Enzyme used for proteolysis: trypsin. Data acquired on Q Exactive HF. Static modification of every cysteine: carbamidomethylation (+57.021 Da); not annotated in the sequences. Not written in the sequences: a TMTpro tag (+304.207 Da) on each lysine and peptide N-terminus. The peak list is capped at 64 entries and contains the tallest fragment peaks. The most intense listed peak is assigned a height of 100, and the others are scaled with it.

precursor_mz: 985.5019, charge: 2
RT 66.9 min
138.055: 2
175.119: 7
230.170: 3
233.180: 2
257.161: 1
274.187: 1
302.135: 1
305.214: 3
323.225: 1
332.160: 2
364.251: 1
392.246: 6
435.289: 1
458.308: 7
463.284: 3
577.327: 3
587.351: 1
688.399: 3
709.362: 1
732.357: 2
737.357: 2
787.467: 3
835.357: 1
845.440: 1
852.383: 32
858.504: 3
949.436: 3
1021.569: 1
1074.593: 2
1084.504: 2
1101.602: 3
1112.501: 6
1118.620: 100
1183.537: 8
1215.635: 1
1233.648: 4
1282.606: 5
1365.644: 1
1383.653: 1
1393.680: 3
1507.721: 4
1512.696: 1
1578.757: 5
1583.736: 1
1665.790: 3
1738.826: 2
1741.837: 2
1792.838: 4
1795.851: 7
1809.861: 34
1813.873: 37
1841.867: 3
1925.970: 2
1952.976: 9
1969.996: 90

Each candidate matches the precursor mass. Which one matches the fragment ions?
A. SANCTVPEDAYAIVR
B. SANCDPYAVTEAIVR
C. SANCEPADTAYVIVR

B
b and y ions matched: 14 for A, 25 for B and 12 for C.

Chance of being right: 99%
Fragment assignments: 175.119 is y(1); 257.161 is y(2)-NH3; 274.187 is y(2); 302.135 is internal TEA; 305.214 is cleaved tag; 332.160 is internal PYA; 364.251 is a(1); 392.246 is b(1); 435.289 is a(2); 458.308 is y(4); 463.284 is b(2); 577.327 is b(3); 587.351 is y(5); 688.399 is y(6); 709.362 is a(4); 737.357 is b(4); 787.467 is y(7); 835.357 is b(5)-NH3; 852.383 is b(5); 858.504 is y(8); 949.436 is b(6); 1021.569 is y(9); 1084.504 is a(7); 1101.602 is y(10)-NH3; 1112.501 is b(7); 1118.620 is y(10); 1183.537 is b(8); 1215.635 is y(11)-H2O; 1233.648 is y(11); 1282.606 is b(9); 1365.644 is b(10)-H2O; 1383.653 is b(10); 1393.680 is y(12); 1507.721 is y(13); 1512.696 is b(11); 1578.757 is y(14); 1583.736 is b(12); 1969.996 is precursor